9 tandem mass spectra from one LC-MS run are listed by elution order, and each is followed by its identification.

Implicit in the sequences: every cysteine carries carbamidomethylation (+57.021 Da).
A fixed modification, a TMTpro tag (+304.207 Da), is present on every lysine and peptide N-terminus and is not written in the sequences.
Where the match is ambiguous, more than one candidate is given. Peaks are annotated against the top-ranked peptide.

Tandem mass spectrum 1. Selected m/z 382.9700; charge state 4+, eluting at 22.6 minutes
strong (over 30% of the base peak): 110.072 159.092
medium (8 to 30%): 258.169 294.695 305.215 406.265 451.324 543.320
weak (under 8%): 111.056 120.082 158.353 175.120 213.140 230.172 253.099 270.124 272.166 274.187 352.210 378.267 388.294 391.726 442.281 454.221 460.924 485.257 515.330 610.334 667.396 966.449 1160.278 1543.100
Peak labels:
| m/z | ion |
|---|---|
| 110.072 | imm(H) |
| 159.092 | imm(W) |
| 451.324 | y1+ |
| 406.265 | b1+ |
| 305.215 | intact tag |
| 543.320 | b2+ |
| 294.695 | y2++ |
| 515.330 | a2+ |
| 391.726 | y4-H2O++ |
| 272.166 | b2++ |
| 352.210 | y3++ |
| 378.267 | a1+ |
Match: THWPDHK
Estimated probability: 95%

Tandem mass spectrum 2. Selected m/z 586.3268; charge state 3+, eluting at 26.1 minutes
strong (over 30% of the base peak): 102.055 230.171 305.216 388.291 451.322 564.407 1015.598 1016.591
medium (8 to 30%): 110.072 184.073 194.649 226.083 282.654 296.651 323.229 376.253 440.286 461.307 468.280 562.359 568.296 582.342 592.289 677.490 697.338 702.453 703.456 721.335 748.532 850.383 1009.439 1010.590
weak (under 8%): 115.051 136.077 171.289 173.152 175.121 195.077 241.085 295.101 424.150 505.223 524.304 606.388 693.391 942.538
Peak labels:
| m/z | ion |
|---|---|
| 564.407 | y2+ |
| 451.322 | y1+ |
| 305.216 | intact tag |
| 748.532 | y4+ |
| 376.253 | b1+ |
| 1009.439 | b6+ |
Match: APTDCCLALK
Estimated probability: 90%

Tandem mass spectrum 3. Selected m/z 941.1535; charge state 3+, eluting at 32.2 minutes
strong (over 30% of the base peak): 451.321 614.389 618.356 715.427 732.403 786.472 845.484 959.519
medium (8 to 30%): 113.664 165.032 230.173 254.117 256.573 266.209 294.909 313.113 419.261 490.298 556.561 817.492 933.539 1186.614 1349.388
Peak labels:
| m/z | ion |
|---|---|
| 959.519 | b6+ |
| 732.403 | b4+ |
| 614.389 | y2+ |
| 451.321 | y1+ |
| 715.427 | y3+ |
| 618.356 | b3+ |
| 845.484 | b5+ |
| 786.472 | y4+ |
| 419.261 | b1+ |
| 817.492 | a5+ |
| 933.539 | y5+ |
| 490.298 | b2+ |
Match: NAQNINPSSSQNSQNFATYK
Estimated probability: 99%

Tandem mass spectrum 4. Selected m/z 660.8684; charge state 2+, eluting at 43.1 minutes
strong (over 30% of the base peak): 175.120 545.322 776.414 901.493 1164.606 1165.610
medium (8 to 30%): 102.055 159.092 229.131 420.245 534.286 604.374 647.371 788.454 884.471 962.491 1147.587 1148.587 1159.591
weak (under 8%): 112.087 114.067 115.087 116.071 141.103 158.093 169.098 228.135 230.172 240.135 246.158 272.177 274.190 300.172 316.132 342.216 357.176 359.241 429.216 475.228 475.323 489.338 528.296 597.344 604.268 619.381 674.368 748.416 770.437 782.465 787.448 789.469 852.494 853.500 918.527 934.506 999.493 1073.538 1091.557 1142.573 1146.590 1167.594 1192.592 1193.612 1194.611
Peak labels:
| m/z | ion |
|---|---|
| 901.493 | y7+ |
| 776.414 | b4+ |
| 175.120 | y1+ |
| 545.322 | y4+ |
| 159.092 | imm(W) |
| 534.286 | b2+ |
| 647.371 | b3+ |
| 962.491 | b5+ |
| 884.471 | y7-NH3+ |
| 420.245 | b1+ |
| 229.131 | y2-NH3+ |
| 102.055 | imm(E) |
| 787.448 | y6+ |
| 158.093 | y1-NH3+ |
| 228.135 | internal NL |
| 246.158 | y2+ |
| 272.177 | internal WL-CO |
| 748.416 | a4+ |
| 357.176 | internal NLE |
| 619.381 | a3+ |
| 112.087 | imm(R-NH3) |
| 528.296 | y4-NH3+ |
| 674.368 | y5+ |
| 300.172 | internal WL |
| 359.241 | y3+ |
| 316.132 | internal EW |
| 429.216 | internal LEW |
| 342.216 | y3-NH3+ |
Match: DNLEWLAR
Estimated probability: 99%

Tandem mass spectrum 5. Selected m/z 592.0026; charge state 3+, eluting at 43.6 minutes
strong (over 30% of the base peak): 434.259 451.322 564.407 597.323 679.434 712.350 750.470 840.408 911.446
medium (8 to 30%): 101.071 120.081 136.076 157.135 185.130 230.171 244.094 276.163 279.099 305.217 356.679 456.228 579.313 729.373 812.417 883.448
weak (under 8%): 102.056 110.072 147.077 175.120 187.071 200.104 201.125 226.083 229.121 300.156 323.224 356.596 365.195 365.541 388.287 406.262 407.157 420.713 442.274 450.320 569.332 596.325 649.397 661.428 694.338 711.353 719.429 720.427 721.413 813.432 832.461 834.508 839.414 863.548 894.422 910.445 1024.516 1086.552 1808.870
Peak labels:
| m/z | ion |
|---|---|
| 712.350 | b3+ |
| 451.322 | y1+ |
| 840.408 | b4+ |
| 434.259 | b1+ |
| 911.446 | b5+ |
| 597.323 | b2+ |
| 564.407 | y2+ |
| 679.434 | y3+ |
| 750.470 | y4+ |
| 136.076 | imm(Y) |
| 101.071 | imm(Q) |
| 279.099 | internal YD |
| 305.217 | intact tag |
| 883.448 | a5+ |
| 157.135 | internal AL-CO |
| 244.094 | internal DQ |
| 812.417 | a4+ |
| 185.130 | internal AL |
| 579.313 | b2-H2O+ |
| 569.332 | a2+ |
| 406.262 | a1+ |
| 894.422 | b5-NH3+ |
| 300.156 | internal LAD |
| 201.125 | internal DL-CO |
| 694.338 | b3-H2O+ |
| 661.428 | y3-H2O+ |
| 863.548 | y5+ |
| 407.157 | internal YDQ |
| 200.104 | internal QA |
| 102.056 | imm(E) |
| 229.121 | internal DL |
| 187.071 | internal AD |
Match: EYDQALADLK
Estimated probability: 99%

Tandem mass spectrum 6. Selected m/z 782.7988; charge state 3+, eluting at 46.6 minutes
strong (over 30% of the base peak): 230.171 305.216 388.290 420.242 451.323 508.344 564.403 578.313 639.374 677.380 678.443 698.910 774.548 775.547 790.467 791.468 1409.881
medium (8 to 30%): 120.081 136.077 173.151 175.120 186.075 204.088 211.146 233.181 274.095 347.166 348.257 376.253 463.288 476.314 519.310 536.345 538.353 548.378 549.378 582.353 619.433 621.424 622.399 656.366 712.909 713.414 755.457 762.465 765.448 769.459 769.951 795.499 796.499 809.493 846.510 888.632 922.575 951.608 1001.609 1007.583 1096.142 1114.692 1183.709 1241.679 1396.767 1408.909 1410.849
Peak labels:
| m/z | ion |
|---|---|
| 451.323 | y1+ |
| 305.216 | intact tag |
| 420.242 | b1+ |
| 508.344 | y2+ |
| 678.443 | y4+ |
| 639.374 | b6++ |
| 713.414 | b7++ isotope |
| 809.493 | y5+ |
| 712.909 | b7++ |
| 621.424 | y3+ |
| 582.353 | b5++ |
| 951.608 | b3+ |
| 120.081 | imm(F) |
| 769.459 | b8++ |
| 476.314 | b3++ |
| 519.310 | b2+ |
| 922.575 | y6+ |
| 1183.709 | y8+ |
Match: DVKPDNFLMGLGK
Estimated probability: 99%

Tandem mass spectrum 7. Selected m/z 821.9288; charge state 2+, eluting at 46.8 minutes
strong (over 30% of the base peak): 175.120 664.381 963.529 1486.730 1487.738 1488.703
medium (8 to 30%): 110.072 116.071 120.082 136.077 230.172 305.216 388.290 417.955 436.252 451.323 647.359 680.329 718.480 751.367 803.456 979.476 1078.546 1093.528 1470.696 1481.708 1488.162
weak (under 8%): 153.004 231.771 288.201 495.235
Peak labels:
| m/z | ion |
|---|---|
| 664.381 | y5+ |
| 963.529 | y8+ |
| 175.120 | y1+ |
| 136.077 | imm(Y) |
| 751.367 | b4+ |
| 305.216 | intact tag |
| 1078.546 | y9+ |
| 680.329 | b3+ |
| 647.359 | y5-NH3+ |
| 1093.528 | b7+ |
| 979.476 | b6+ |
| 436.252 | b1+ |
| 288.201 | y2+ |
Match: MEDALDNYVIR
Estimated probability: 99%

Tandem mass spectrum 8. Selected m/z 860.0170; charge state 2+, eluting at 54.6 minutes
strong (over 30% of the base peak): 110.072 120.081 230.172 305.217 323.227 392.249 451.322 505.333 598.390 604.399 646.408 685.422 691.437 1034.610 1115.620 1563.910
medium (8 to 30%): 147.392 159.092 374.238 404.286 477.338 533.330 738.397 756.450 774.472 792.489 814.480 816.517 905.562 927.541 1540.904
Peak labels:
| m/z | ion |
|---|---|
| 451.322 | y1+ |
| 392.249 | b1+ |
| 505.333 | b2+ |
| 120.081 | imm(F) |
| 604.399 | b3+ |
| 305.217 | intact tag |
| 1034.610 | b7+ |
| 685.422 | y3+ |
| 598.390 | y2+ |
| 1115.620 | y7+ |
| 691.437 | b4+ |
| 927.541 | y5+ |
| 792.489 | b5+ |
| 905.562 | b6+ |
| 774.472 | b5-H2O+ |
| 477.338 | a2+ |
Match: SIVSTLESFK
Estimated probability: 99%

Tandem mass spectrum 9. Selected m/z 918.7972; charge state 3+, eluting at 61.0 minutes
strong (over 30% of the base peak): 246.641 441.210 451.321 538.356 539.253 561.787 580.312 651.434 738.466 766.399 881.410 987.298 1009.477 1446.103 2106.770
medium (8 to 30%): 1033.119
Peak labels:
| m/z | ion |
|---|---|
| 1009.477 | b6+ |
| 538.356 | y2+ |
| 766.399 | b4+ |
| 451.321 | y1+ |
| 881.410 | b5+ |
| 580.312 | b3+ |
| 738.466 | y4+ |
| 651.434 | y3+ |
Match: GSMWDQLEDAAMETFSLSK
Estimated probability: 90%

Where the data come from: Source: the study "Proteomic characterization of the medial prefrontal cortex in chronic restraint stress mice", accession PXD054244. Organism of origin: Mus musculus. Experimental condition: material: medial prefrontal cortex. Cleaved with trypsin. The instrument used was Orbitrap Fusion Lumos.